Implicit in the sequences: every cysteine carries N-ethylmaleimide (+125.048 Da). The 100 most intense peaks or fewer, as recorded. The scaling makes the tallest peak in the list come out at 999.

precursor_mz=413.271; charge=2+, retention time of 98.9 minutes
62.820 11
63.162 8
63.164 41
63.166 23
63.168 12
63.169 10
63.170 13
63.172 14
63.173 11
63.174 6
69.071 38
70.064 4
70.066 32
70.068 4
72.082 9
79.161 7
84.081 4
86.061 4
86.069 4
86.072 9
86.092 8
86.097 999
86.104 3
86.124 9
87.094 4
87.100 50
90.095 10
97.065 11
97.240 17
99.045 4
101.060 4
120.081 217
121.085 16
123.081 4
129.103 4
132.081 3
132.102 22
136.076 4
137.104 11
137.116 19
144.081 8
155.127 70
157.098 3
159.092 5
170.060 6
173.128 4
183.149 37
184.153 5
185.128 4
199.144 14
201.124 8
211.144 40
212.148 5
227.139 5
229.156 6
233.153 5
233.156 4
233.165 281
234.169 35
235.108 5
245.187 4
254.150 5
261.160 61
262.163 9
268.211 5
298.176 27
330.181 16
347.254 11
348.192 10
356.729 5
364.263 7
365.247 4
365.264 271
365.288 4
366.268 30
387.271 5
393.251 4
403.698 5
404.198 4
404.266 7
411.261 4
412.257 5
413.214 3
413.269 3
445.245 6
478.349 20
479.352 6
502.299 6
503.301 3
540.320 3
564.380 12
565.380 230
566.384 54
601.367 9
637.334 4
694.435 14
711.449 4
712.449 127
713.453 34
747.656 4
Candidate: IFSLPIK[+8.0142] (secure)
Modifications: a heavy SILAC label on K7; Chemical formula: C35[13C]6H68N6[15N]2O9; Calculated monoisotopic mass: 824.5251 Da; Intensity explained: 83%; Backbone bonds with an ion: 6 of 6
Assigned peaks:
  86.097 immonium L/I
  233.165 a2
  365.264 y3
  565.380 y5
  120.081 immonium F
  712.449 y6
  155.127 y1
  261.160 b2
  566.384 y5 iso1
  211.144 internal LP
  183.149 internal LP-CO
  234.169 a2 iso1
  713.453 y6 iso1
  70.066 immonium P
  366.268 y3 iso1
  298.176 internal SLP
  478.349 y4
  137.116 y1-H2O
  121.085 immonium F iso1
  330.181 b3-H2O
  694.435 y6-H2O
  347.254 y3-H2O
  348.192 b3
  262.163 b2 iso1
  201.124 internal SL
  404.266 p-H2O²⁺
  445.245 internal FSLP
  479.352 y4 iso1
  268.211 y2
  235.108 internal FS
  356.729 y6²⁺
  212.148 internal LP iso1
  184.153 internal LP-CO iso1
  411.261 internal SLPI
  173.128 internal SL-CO
  540.320 b5-H2O
  413.269 p²⁺

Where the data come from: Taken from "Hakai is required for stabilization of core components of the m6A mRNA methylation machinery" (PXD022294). The sample was obtained from Drosophila melanogaster. Sample conditions: strain: S2R+; material: cells; silac mix: Hakai knockdown (heavy) vs lacZ control knockdown (light), forward. Proteins were digested with trypsin. MS/MS on Q Exactive Plus, fragmentation by HCD.